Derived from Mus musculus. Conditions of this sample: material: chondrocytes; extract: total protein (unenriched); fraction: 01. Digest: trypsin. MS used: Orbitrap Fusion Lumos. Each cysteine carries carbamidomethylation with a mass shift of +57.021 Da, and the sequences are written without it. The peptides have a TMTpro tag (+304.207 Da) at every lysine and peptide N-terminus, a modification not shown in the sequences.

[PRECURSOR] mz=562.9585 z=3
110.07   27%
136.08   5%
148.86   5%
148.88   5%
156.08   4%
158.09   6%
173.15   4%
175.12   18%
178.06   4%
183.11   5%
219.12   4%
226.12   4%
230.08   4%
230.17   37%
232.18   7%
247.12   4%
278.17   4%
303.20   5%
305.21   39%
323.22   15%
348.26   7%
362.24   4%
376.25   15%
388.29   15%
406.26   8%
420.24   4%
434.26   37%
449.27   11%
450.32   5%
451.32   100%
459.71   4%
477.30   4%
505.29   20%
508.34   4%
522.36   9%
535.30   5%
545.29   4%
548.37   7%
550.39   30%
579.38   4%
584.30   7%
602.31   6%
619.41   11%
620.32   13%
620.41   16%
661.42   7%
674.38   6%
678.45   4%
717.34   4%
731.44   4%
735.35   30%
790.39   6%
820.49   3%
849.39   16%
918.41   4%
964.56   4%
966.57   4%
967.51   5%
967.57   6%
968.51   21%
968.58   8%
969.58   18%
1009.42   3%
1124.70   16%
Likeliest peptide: EEGDNCQVK [99%]
Modifications: only the fixed ones
Chemical formula: C57[13C]14H117N15[15N]4O25S
Precursor mass error: -0.2 ppm
Matched intensity: 42%
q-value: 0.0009
Source protein: Cation-independent mannose-6-phosphate receptor (Igf2r, Q07113)
Protein positions: 1215-1223
Measured neutral mass: 1685.854 Da
Residues whose order the peaks leave open: E2-G3
Interpreted peaks: 451.32 is y1 +K, 550.39 is y2 +V, 678.45 is y3 +Q, 434.26 is b1 +E, 620.32 is b3 +EG, 735.35 is b4 +D, 849.39 is b5 +N, 1009.42 is b6 +C, 661.42 is y3-NH3, 545.29 is b2-H2O, 602.31 is b3-H2O, 717.34 is b4-H2O, 406.26 is a1, 535.30 is a2, 305.21 is whole tag